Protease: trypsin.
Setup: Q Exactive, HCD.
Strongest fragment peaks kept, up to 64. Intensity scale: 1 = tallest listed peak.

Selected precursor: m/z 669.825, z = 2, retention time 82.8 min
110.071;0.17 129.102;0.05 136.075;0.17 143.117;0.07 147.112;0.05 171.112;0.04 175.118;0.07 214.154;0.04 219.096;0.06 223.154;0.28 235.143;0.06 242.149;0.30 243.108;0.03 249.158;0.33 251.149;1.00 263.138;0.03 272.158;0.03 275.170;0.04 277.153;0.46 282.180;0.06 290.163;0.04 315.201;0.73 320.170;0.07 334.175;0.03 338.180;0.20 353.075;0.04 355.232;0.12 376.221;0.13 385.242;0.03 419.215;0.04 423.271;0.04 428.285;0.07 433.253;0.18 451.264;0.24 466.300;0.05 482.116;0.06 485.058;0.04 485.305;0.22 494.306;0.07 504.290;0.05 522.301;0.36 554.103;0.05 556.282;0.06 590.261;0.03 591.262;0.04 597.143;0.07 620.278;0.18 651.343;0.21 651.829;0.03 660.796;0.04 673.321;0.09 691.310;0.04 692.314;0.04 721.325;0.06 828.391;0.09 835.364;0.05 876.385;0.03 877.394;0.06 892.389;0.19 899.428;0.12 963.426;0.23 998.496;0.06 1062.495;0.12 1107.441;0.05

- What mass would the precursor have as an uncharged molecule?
  The expression (m/z − 1.00728) × 2 evaluates to 1337.635 Da.

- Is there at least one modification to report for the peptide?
  Yes. To be listed: oxidation on M11.

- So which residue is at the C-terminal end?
  That is arginine (R).

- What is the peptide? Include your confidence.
  LYVAGNTPNSM[Oxidation]R - 99%

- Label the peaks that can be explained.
  imm Y (136.08), y1 (175.12), internal AGN (243.11), a2 (249.16), b2 (277.15), internal YVA (334.18), b3 (376.22), y5-CH4SO (556.28), y5 (620.28), y6 (721.33), y8-CH4SO (828.39), y7 (835.36), y8 (892.39), y9-CH4SO (899.43), y9 (963.43), y10-CH4SO (998.50), y10 (1062.50)

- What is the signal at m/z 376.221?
  For m/z 376.221, the assignment is b3: the first 3 residues (LYV), charge 1+.